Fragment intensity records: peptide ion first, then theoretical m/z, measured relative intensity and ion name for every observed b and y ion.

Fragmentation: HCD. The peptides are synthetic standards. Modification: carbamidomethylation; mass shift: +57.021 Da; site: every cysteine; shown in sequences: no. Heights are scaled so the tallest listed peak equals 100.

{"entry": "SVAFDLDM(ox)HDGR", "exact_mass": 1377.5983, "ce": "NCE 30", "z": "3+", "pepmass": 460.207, "peaks": [[596.756, 100.0, "y10²⁺"], [187.108, 75.6, "b2"], [487.703, 57.9, "y8²⁺"], [561.238, 48.8, "y9²⁺"], [232.140, 48.5, "y2"], [974.400, 41.4, "y8"], [430.190, 39.3, "y7²⁺"], [746.289, 38.0, "y6"], [484.226, 26.2, "y4"], [631.262, 22.6, "y5"], [859.373, 19.7, "y7"], [347.167, 16.7, "y3"], [373.648, 15.0, "y6²⁺"], [316.134, 14.7, "y5²⁺"], [258.145, 13.2, "b3"], [175.119, 6.2, "y1"], [520.240, 2.8, "b5"], [242.617, 1.6, "y4²⁺"]]}

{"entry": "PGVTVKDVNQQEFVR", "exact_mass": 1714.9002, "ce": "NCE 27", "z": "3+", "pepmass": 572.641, "peaks": [[809.931, 100.0, "y14²⁺"], [731.886, 77.2, "y12²⁺"], [155.081, 62.6, "b2"], [550.298, 55.7, "y4"], [678.357, 46.8, "y5"], [781.420, 39.1, "y13²⁺"], [254.150, 33.5, "b3"], [175.119, 31.8, "y1"], [631.828, 28.9, "y10²⁺"], [421.256, 25.3, "y3"], [806.416, 21.4, "y6"], [681.362, 21.1, "y11²⁺"], [920.458, 17.0, "y7"], [1134.554, 15.1, "y9"], [454.266, 13.3, "b5"], [349.198, 10.8, "b7²⁺"], [519.783, 10.6, "b10²⁺"], [355.198, 9.1, "b4"], [274.187, 9.0, "y2"], [398.732, 9.0, "b8²⁺"], [455.753, 8.6, "b9²⁺"], [796.456, 8.2, "b8"], [583.812, 7.9, "b11²⁺"], [403.711, 7.3, "y6²⁺"], [910.499, 6.6, "b9"], [1019.527, 6.5, "y8"], [697.388, 6.1, "b7"], [460.733, 5.3, "y7²⁺"], [582.361, 3.6, "b6"]]}

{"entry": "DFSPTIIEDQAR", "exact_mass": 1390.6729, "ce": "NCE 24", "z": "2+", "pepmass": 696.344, "peaks": [[521.780, 100.0, "y9²⁺"], [731.368, 45.3, "y6"], [1042.553, 38.6, "y9"], [565.296, 35.4, "y10²⁺"], [618.284, 20.5, "y5"], [263.103, 19.9, "b2"], [844.452, 13.4, "y7"], [1129.585, 12.3, "y10"], [350.135, 12.1, "b3"], [945.500, 10.1, "y8"], [489.242, 6.1, "y4"], [661.319, 4.7, "b6"], [374.215, 3.6, "y3"], [175.119, 2.5, "y1"], [548.235, 2.0, "b5"], [774.403, 1.8, "b7"], [246.156, 1.4, "y2"], [473.254, 0.8, "y8²⁺"], [447.187, 0.6, "b4"], [903.446, 0.6, "b8"], [366.188, 0.5, "y6²⁺"], [1217.568, 0.5, "b11"], [422.730, 0.2, "y7²⁺"], [638.830, 0.2, "y11²⁺"]]}